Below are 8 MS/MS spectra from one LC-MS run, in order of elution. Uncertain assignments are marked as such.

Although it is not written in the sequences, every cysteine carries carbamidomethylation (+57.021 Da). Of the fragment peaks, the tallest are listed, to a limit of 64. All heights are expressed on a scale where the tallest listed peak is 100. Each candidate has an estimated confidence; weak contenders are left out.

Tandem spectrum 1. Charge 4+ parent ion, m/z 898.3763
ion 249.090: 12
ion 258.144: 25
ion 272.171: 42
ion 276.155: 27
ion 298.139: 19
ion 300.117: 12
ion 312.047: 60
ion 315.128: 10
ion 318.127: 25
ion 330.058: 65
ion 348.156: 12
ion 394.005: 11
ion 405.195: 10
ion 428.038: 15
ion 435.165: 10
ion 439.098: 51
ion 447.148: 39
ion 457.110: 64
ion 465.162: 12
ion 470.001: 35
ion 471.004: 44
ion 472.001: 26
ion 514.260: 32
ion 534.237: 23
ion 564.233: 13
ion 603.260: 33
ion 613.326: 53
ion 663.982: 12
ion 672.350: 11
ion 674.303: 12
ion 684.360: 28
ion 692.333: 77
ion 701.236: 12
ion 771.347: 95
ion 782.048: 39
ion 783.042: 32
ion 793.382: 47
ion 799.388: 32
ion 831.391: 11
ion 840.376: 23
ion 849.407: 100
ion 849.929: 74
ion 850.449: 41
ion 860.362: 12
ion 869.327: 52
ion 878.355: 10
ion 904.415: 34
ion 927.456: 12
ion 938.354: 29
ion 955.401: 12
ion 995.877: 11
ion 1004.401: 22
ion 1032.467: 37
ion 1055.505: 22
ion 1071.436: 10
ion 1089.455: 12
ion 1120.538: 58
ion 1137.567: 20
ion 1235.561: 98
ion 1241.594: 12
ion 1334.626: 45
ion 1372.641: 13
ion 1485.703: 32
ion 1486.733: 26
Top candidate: GKQAEVADQQTTDLPAENGETENQS[+79.9663]PAS[+79.9663]EEEK (fairly high, 85%); or none of these (very low, 15%)
Peak assignments: 258.14 y2-H2O, 276.16 y2, 298.14 PAE internal, 300.12 TTD-H2O internal, 315.13 ADQ internal, 318.13 TTD internal, 405.20 y3, 435.17 y7²⁺, 514.26 b5, 534.24 y4, 603.26 y5-H3PO4, 613.33 b6, 674.30 y6-H3PO4, 684.36 b7, 701.24 y5, 771.35 y7-H3PO4, 799.39 b8, 869.33 y7, 927.46 b9, 938.35 y8-H3PO4, 1004.40 y18-H3PO4²⁺, 1055.51 b10, 1372.64 b13, 1485.70 b14

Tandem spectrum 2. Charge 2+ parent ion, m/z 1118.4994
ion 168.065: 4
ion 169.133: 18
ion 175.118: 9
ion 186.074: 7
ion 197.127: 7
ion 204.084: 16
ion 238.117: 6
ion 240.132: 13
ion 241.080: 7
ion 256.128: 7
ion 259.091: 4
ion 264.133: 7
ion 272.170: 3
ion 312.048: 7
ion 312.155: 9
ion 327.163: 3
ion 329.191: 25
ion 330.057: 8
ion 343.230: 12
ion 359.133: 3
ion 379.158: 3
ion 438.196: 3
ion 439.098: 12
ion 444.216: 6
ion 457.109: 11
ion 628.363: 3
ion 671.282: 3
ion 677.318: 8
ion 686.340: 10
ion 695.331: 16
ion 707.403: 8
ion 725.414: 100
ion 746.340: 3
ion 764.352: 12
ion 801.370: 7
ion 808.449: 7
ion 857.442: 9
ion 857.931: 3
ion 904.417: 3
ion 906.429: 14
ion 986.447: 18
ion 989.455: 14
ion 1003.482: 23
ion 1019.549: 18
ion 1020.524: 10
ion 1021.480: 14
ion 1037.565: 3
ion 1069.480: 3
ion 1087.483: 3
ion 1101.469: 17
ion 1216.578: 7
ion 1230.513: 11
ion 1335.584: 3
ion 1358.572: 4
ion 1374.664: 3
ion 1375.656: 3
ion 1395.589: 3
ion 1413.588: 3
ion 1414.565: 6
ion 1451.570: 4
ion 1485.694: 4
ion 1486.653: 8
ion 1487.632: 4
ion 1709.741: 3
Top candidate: EKS[+79.9663]PPDQSAVPNT[+79.9663]PPSTPVK (fairly high, 90%)
Peak assignments: 169.13 VP-CO internal, 197.13 VP internal, 240.13 b2-H2O, 327.16 b3-H3PO4, 343.23 y3, 438.20 PPDQ internal, 628.36 y6, 707.40 y7-H2O, 725.41 y7, 764.35 b7-H3PO4, 808.45 y8-H3PO4, 857.44 y17-H3PO4²⁺, 906.43 y8, 1019.55 y10-H3PO4, 1021.48 b10-H3PO4, 1101.47 b10-H2O, 1216.58 y11, 1374.66 y13, 1375.66 y13 M+1, 1413.59 b13-H3PO4, 1485.69 y14-NH3

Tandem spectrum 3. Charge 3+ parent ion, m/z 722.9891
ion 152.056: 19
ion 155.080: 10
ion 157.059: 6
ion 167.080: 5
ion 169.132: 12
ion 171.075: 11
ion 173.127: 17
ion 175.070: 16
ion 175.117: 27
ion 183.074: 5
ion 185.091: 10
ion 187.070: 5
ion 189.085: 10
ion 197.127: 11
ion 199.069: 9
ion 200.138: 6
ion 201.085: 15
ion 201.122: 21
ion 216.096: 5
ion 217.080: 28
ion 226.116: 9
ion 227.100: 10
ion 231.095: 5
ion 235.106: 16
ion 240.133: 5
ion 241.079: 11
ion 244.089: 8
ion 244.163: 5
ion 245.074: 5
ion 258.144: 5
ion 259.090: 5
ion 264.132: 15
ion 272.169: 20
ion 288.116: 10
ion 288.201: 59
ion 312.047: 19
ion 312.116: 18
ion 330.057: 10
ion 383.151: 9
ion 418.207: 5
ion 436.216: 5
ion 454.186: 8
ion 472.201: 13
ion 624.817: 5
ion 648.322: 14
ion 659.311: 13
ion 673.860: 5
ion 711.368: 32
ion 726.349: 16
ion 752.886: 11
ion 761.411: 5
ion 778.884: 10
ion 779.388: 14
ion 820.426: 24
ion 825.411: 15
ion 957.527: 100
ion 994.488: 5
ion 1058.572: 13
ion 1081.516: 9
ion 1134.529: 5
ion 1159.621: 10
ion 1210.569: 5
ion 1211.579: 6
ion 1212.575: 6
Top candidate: SSSDTST[+79.9663]PEELKVHEGDLR (medium, 80%); or none of these (very low, 20%)
Peak assignments: 157.06 b2-H2O, 175.07 b2, 175.12 y1, 244.09 b3-H2O, 288.20 y2, 711.37 y12²⁺, 726.35 y6, 752.89 y13-H3PO4²⁺, 825.41 y7

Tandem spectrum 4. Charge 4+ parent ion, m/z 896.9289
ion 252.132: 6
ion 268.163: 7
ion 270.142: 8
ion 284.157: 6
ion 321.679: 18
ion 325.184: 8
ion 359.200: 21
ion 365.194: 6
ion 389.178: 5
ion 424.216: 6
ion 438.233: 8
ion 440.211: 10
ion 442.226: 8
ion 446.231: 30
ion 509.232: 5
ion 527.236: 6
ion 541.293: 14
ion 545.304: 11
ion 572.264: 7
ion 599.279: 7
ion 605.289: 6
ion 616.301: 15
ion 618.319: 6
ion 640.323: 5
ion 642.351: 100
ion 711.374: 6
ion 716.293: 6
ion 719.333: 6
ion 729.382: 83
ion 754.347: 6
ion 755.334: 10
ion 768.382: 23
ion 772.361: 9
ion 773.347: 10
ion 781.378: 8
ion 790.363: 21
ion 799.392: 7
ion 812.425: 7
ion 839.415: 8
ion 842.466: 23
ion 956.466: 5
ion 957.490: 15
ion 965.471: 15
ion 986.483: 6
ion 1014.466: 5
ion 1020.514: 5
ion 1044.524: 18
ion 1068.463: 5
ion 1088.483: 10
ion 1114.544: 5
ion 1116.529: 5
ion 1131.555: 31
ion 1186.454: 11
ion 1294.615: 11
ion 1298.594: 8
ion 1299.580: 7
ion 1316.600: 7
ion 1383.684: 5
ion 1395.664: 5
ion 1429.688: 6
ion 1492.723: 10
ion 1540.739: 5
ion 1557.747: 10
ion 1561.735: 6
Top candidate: SSPGLYNAPVQDSLQPTAVS[+79.9663]PTYSSDISPVSPSR (high, 98%)
Peak assignments: 252.13 PTA-H2O internal, 268.16 PGL internal, 270.14 PTA internal, 284.16 SPV internal, 321.68 y6²⁺, 325.18 PVQ internal, 359.20 y3, 365.19 y7²⁺, 424.22 b5-H2O, 440.21 PVQD internal, 442.23 b5, 446.23 y4, 545.30 y5, 605.29 b6, 616.30 PGLYNA internal, 640.32 PVQDSL internal, 642.35 y6, 711.37 y7-H2O, 719.33 b7, 729.38 y7, 772.36 b8-H2O, 773.35 b8-NH3, 781.38 y15-H3PO4²⁺, 790.36 b8, 842.47 y8, 957.49 y9, 965.47 y19-H3PO4²⁺, 986.48 b10, 1014.47 y19²⁺, 1044.52 y10, 1114.54 b11, 1131.56 y11, 1294.62 y12, 1298.59 b13-H2O, 1299.58 b13-NH3, 1316.60 b13, 1395.66 y13, 1429.69 b14, 1492.72 y14, 1557.75 b15, 1561.74 y15-H3PO4

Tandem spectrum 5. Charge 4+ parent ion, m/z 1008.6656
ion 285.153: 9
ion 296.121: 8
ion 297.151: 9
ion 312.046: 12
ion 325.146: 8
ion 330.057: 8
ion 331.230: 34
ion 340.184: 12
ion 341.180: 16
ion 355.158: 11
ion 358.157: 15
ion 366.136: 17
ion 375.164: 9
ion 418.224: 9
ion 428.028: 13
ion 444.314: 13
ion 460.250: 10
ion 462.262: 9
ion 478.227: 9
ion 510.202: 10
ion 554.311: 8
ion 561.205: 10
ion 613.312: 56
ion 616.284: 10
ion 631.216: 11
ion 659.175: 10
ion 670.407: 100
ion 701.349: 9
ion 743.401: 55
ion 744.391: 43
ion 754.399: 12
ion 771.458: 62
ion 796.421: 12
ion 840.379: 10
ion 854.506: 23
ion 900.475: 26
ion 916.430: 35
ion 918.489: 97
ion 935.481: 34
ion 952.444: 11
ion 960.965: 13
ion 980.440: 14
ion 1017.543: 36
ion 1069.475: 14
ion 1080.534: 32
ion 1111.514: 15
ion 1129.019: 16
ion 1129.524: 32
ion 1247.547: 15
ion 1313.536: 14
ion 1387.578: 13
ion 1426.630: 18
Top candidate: IDEPDTPYHNMIGDDEDVCSDS[+79.9663]EGNEVM[+15.9949]TPEILAK (very low, 30%); or IDEPDTPYHNMIGDDEDVCS[+79.9663]DSEGNEVM[+15.9949]TPEILAK (very low, 25%); or none of these (low, 45%)
Peak assignments for the leading candidate: 331.23 y3, 340.18 PEI internal, 358.16 b3, 444.31 y4, 670.41 y6, 771.46 y7, 900.48 y8-H2O, 918.49 y8, 1017.54 y9, 1313.54 b11, 1426.63 b12

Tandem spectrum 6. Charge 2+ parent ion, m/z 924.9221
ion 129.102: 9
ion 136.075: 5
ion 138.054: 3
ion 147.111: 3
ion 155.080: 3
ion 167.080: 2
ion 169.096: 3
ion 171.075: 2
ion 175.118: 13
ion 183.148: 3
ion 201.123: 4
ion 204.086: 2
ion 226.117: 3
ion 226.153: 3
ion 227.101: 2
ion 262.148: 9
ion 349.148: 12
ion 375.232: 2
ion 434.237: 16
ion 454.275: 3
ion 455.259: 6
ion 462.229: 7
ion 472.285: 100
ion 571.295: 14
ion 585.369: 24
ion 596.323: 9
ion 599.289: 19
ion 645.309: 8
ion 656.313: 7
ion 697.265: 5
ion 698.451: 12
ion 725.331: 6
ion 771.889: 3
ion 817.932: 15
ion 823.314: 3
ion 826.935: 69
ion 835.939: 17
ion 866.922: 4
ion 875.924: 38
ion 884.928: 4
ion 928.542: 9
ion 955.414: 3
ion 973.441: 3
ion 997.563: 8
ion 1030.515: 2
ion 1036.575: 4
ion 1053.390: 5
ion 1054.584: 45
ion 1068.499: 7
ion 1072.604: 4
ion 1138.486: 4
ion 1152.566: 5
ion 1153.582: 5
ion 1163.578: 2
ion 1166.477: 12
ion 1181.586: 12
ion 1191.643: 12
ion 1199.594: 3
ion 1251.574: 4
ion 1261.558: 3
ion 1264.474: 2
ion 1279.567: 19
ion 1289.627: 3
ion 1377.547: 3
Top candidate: [-17.0265]-QPAS[+79.9663]LHGS[+79.9663]TELLPLSR (high, 99%)
Peak assignments: 169.10 PA internal, 175.12 y1, 201.12 LS internal, 262.15 y2, 349.15 b4-H3PO4, 375.23 y3, 454.28 y4-H2O, 455.26 y4-NH3, 462.23 b5-H3PO4, 472.29 y4, 585.37 y5, 596.32 y11-H3PO4²⁺, 599.29 b6-H3PO4, 645.31 y11²⁺, 656.31 b7-H3PO4, 697.27 b6, 698.45 y6, 771.89 y14-H3PO4²⁺, 823.31 b8-H3PO4, 875.92 prec-H3PO4²⁺, 928.54 y8, 997.56 y9-H3PO4, 1053.39 b10-H3PO4, 1054.58 y10-H3PO4, 1152.57 y10, 1166.48 b11-H3PO4, 1191.64 y11-H3PO4, 1264.47 b11, 1279.57 b12-H3PO4, 1289.63 y11, 1377.55 b12

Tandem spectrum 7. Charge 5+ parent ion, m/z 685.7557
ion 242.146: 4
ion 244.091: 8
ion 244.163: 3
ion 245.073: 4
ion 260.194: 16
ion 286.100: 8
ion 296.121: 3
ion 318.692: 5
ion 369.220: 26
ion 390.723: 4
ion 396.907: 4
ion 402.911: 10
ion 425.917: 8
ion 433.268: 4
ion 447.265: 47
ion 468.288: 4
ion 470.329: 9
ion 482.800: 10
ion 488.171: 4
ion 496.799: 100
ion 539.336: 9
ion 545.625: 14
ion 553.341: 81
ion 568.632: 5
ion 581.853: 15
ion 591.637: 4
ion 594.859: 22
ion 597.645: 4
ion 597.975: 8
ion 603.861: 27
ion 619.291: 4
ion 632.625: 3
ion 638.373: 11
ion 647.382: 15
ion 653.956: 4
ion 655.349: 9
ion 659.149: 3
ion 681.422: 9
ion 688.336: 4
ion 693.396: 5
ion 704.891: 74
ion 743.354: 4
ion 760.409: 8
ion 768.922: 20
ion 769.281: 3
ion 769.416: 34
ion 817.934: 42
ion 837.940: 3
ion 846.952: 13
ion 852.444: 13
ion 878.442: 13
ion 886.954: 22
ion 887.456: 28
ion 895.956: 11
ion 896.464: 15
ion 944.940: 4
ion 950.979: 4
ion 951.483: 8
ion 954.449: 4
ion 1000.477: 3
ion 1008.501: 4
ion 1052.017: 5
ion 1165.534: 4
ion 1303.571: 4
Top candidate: RRPTPATLVLTSDQSS[+79.9663]PEVDEDRIPNPLLK (high, 98%)
Peak assignments: 244.09 DQ internal, 245.07 DE internal, 260.19 y2, 390.72 b7²⁺, 402.91 b11³⁺, 447.27 b8²⁺, 470.33 y4, 496.80 b9²⁺, 545.63 y14³⁺, 553.34 b10²⁺, 594.86 b11-H2O²⁺, 603.86 b11²⁺, 638.37 b12-H2O²⁺, 647.38 b12²⁺, 655.35 y11²⁺, 681.42 y6, 704.89 b13²⁺, 760.41 b14-NH3²⁺, 768.92 b14²⁺, 817.93 y14²⁺, 846.95 b16-H3PO4²⁺, 852.44 y15-H3PO4²⁺, 895.96 y16-H3PO4²⁺, 896.46 y16-H3PO4²⁺ M+1, 944.94 y16²⁺, 1000.48 b18-NH3²⁺

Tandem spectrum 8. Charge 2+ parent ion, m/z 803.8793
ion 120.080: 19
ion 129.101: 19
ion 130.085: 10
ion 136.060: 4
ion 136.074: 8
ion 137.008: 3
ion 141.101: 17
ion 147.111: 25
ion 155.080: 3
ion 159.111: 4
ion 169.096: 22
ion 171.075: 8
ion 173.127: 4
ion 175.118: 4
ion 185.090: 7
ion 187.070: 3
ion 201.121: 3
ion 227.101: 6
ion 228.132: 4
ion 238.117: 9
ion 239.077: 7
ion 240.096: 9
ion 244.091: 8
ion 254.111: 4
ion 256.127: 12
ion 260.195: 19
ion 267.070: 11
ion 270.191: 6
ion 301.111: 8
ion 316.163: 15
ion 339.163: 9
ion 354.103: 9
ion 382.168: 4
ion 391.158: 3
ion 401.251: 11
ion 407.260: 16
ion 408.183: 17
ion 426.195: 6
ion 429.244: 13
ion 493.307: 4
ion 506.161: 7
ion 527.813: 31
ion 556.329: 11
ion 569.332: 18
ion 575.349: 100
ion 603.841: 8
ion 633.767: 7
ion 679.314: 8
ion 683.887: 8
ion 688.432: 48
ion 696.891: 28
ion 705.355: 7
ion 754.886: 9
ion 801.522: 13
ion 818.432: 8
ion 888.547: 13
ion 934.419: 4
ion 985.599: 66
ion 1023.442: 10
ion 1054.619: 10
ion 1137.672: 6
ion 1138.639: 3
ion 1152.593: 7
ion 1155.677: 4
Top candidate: S[+79.9663]VSTS[+79.9663]PSILPAFLK (high, 98%)
Peak assignments: 120.08 imm. F, 129.10 y1-H2O, 130.09 y1-NH3, 147.11 y1, 169.10 b2-H3PO4, 173.13 SI-CO internal, 185.09 PS internal, 201.12 SI internal, 239.08 a2, 256.13 b3-H3PO4, 260.20 y2, 267.07 b2, 316.16 PAF internal, 354.10 b3, 407.26 y3, 429.24 LPAF internal, 493.31 y9²⁺, 527.81 y10-H3PO4²⁺, 575.35 y5, 688.43 y6, 754.89 prec-H3PO4²⁺, 801.52 y7, 888.55 y8, 934.42 b9-H3PO4, 985.60 y9, 1054.62 y10-H3PO4, 1152.59 y10, 1155.68 y11-H3PO4

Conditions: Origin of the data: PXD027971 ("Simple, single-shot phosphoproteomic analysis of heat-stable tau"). Species in the dataset: Macaca mulatta and Rattus norvegicus. The digestion used trypsin. Spectrometer: Q Exactive.